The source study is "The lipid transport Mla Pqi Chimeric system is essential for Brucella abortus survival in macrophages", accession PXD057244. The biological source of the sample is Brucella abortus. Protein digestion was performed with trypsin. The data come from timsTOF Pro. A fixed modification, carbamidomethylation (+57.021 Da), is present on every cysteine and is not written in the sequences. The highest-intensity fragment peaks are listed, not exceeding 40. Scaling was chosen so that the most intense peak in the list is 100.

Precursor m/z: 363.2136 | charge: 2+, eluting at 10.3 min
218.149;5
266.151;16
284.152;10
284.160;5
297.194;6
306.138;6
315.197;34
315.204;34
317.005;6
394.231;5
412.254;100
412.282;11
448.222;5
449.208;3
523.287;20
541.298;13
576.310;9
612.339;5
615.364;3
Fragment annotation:
- y_2 +AK, 218.149
- y_3 +P, 315.204
- y_4 +P, 412.254
- y_5 +E, 541.298
- y_6 +A, 612.339
- y_3-H2O, 297.194
- y_5-H2O, 523.287
- int(PPA), 266.151
Rank 1: LAEPPAK, secure, 99%
Chemical formula: C33H56N8O10
Theoretical neutral mass: 724.4119 Da
Share of listed intensity explained: 67%
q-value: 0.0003
Protein match: Conserved domain protein (BruAb1_0660, Q57E99)
Location: 190-196
Taxon: Brucella abortus